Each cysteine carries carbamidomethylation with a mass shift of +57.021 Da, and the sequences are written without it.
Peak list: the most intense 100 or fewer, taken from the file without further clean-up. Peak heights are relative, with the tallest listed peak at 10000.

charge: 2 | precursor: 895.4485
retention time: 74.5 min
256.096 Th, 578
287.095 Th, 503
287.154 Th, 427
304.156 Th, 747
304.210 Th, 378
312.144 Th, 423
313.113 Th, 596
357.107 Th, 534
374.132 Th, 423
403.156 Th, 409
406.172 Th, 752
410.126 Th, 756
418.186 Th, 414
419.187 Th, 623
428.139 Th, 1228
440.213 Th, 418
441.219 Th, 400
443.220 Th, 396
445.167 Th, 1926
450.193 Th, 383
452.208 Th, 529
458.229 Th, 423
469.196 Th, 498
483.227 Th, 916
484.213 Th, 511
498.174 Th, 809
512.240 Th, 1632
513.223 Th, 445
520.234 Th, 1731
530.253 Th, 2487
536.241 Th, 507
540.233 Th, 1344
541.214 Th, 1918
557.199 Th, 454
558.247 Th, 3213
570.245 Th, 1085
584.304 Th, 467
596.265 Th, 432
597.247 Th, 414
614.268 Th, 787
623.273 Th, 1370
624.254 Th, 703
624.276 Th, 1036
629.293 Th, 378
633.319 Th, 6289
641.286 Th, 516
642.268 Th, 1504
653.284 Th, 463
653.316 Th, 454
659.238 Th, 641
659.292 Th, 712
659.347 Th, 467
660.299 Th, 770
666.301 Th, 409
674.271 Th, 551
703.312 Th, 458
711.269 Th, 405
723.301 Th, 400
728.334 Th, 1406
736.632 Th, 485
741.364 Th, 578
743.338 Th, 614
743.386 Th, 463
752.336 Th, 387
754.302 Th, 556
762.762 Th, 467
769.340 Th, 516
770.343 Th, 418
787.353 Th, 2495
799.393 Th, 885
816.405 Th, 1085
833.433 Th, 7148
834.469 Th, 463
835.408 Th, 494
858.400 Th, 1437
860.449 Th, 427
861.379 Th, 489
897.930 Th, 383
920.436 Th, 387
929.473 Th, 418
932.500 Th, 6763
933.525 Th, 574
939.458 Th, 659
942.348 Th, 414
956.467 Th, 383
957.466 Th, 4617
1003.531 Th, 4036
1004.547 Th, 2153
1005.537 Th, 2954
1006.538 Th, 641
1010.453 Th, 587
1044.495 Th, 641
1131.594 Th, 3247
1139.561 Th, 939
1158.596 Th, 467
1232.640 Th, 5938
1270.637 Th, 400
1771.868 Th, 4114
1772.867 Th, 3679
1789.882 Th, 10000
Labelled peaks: 256.096 -> b3-NH3+, 287.095 -> int. NGD, 304.156 -> y2+, 313.113 -> b4-NH3+, 374.132 -> int. SNGD, 419.187 -> y3+, 428.139 -> b5-NH3+, 445.167 -> b5+, 520.234 -> y4+, 530.253 -> a6+, 540.233 -> b6-H2O+, 541.214 -> b6-NH3+, 558.247 -> b6+, 633.319 -> y5+, 641.286 -> b7-H2O+, 642.268 -> b7-NH3+, 659.292 -> b7+, 769.340 -> b8-H2O+, 770.343 -> b8-H2O+ iso1, 787.353 -> b8+, 816.405 -> y15++, 833.433 -> y7+, 858.400 -> b9+, 932.500 -> y8+, 939.458 -> b10-H2O+, 957.466 -> b10+, 1003.531 -> y9+, 1044.495 -> b11+, 1131.594 -> y10+, 1139.561 -> b12-H2O+, 1232.640 -> y11+, 1270.637 -> b13+, 1789.882 -> parent+
Best candidate: ASNGDITQAVSLLTDER
Conf.: near certain
Chemical formula: C73H124N22O30; Calculated monoisotopic mass: 1788.8854 Da; Mass error: -1.6 ppm; Explained intensity: 61%; Cleavages seen: 12 of 16; From protein: Ubiquitin carboxyl-terminal hydrolase 28 (USP28, A0A3Q1MAA7); Observed mass: 1788.882 Da; Order taken from the database: A1-S2, N3-D5, E16-R17

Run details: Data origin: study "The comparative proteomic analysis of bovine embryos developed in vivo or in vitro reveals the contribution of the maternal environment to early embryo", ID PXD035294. Material from Bos taurus was analysed. Conditions of this sample: material: pool of 4 embryos; time: 4-6 cell stage. Cleaved with trypsin. Data acquired on timsTOF.